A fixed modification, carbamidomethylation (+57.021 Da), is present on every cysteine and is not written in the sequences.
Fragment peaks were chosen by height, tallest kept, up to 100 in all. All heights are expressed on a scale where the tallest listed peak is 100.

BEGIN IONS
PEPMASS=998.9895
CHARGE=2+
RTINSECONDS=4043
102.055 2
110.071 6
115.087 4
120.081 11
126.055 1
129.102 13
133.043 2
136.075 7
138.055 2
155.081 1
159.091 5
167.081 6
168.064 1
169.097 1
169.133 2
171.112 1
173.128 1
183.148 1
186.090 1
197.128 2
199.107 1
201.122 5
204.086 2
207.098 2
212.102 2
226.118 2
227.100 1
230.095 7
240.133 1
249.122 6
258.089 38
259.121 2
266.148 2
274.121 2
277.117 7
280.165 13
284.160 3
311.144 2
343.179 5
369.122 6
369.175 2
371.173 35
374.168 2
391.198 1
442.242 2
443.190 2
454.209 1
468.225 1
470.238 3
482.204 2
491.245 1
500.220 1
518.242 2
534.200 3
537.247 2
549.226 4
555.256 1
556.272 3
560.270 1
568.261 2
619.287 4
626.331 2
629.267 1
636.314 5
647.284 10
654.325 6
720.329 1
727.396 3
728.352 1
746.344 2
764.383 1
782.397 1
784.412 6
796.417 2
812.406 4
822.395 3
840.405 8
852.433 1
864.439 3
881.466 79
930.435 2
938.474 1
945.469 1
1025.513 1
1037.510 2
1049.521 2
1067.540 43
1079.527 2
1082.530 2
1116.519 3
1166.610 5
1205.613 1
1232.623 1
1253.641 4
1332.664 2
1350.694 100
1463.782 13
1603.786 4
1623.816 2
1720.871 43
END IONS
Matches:
- FEPCLPSVWPGPCRPVV	0.99
Error: -2.7 ppm
Matched intensity: 75%
Bond coverage: 10 of 16
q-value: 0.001
Neutral mass: 1995.964 Da
Fragment assignments: {"102.055": "imm. E", "120.081": "imm. F", "133.043": "imm. C(cam)", "155.081": "int(PG)", "159.091": "imm. W", "169.133": "int(PV-CO)", "197.128": "int(PV)", "199.107": "int(EP-CO)", "227.100": "int(EP)", "230.095": "int(PC-CO)", "249.122": "a2", "258.089": "int(PC)", "266.148": "int(PSV-H2O)", "274.121": "int(CL)", "277.117": "b2", "284.160": "int(PSV)", "371.173": "int(PCL)", "374.168": "b3", "468.225": "int(PCLP)", "470.238": "int(PSVW)", "534.200": "b4", "555.256": "int(PCLPS)", "568.261": "int(PGPCR)", "619.287": "a5", "629.267": "b5-H2O", "647.284": "b5", "654.325": "int(PCLPSV)", "727.396": "y6", "784.412": "y7", "812.406": "y14^2+", "864.439": "y8-NH3", "881.466": "y8", "930.435": "b8", "1067.540": "y9", "1116.519": "b9", "1166.610": "y10", "1253.641": "y11", "1350.694": "y12", "1463.782": "y13", "1623.816": "y14", "1720.871": "y15"}

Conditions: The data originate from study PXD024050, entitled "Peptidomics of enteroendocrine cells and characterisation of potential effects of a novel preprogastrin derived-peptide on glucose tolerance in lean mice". The sample under study is from Mus musculus. Note that the peptides were measured with no protease digestion. Measured on Q Exactive.